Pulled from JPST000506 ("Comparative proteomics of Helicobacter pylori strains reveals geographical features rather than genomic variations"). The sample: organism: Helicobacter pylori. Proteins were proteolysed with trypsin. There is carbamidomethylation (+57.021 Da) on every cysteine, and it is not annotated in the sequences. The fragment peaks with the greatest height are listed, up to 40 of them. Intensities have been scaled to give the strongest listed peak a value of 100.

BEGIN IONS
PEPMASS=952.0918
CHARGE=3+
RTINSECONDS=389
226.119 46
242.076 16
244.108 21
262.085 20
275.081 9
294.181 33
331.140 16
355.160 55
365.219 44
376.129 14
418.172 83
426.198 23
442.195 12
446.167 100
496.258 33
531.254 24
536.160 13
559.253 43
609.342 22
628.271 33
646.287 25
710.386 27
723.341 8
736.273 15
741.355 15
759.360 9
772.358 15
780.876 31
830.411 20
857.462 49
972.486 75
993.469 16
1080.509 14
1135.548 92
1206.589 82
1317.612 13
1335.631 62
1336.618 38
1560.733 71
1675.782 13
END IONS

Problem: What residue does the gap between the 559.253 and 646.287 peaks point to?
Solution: Measured gap 87.034 versus residue mass 87.032: a match to serine (S).

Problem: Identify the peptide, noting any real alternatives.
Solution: DSGWISLCTCNPQEAYDFTLMAFK
Conf.: 0.99
Not ruled out: none in contention

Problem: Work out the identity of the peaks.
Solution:
226.12: int PQ
242.08: b3-H2O
244.11: int GW
262.09: int CT
275.08: int CN
294.18: y2
331.14: int SGW
355.16: int PQE
365.22: y3
376.13: int TCN
418.17: a4
426.20: int PQEA
446.17: b4
496.26: y4
531.25: a5
536.16: int CTCN
559.25: b5
609.34: y5
628.27: b6-H2O
646.29: b6
710.39: y6
723.34: y12-H2O 2+
741.36: b7-H2O
759.36: b7
772.36: y13-NH3 2+
780.88: y13 2+
857.46: y7
972.49: y8
1135.55: y9
1206.59: y10
1317.61: y11-H2O
1335.63: y11
1560.73: y13